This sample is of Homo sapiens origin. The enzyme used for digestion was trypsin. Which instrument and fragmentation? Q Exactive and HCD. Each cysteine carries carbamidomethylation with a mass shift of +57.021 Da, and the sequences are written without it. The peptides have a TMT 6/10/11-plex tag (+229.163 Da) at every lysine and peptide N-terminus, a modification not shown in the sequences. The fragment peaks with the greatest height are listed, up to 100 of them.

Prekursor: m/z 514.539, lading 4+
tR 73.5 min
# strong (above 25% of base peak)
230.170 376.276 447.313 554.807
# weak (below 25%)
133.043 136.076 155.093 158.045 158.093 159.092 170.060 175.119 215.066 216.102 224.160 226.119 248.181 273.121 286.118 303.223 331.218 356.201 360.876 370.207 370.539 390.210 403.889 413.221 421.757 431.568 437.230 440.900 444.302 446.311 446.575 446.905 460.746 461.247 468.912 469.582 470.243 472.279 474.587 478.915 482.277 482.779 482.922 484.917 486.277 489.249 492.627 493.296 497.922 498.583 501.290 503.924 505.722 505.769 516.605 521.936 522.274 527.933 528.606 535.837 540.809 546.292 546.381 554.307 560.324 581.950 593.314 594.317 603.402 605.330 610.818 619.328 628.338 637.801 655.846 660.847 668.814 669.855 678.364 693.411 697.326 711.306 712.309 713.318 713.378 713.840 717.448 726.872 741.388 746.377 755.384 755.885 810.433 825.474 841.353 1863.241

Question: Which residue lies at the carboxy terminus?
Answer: That is lysine (K).

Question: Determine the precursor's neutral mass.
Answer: M = (m/z − 1.00728) × 4 = 2054.127 Da.

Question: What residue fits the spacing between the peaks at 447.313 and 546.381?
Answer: The difference is 99.068, which corresponds to valine (V), residue mass 99.068.

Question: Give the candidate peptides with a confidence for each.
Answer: {"TLQNREHETNGVAK": "99%"}

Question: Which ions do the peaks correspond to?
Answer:
- y1, 376.28
- y2, 447.31
- y2 2+, 224.16
- y3, 546.38
- y4, 603.40
- y5, 717.45
- b1, 331.22
- b2, 444.30
- b5 2+, 421.76
- b6 2+, 486.28
- b7 2+, 554.81
- b7 3+, 370.21
- b8 2+, 619.33
- b8 3+, 413.22
- b9 2+, 669.86
- b9 3+, 446.91
- b10 2+, 726.87
- b10 3+, 484.92
- b11 2+, 755.38
- b11 3+, 503.92
- b5-NH3, 825.47
- b7-NH3 2+, 546.29
- b8-NH3 2+, 610.82
- b9-H2O 2+, 660.85
- b11-H2O 2+, 746.38
- a1, 303.22
- internal-TNG, 273.12
- intact tag, 230.17
- b7 3+ 13C, 370.54
- b11 2+ 13C, 755.89

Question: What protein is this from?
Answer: Signal transducer and activator of transcription 1-alpha/beta (STAT1, P42224), residues 176 to 189.

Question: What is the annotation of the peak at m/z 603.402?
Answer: The peak at m/z 603.402 comes from y4, that is, the last 4 residues (GVAK), charge 1+.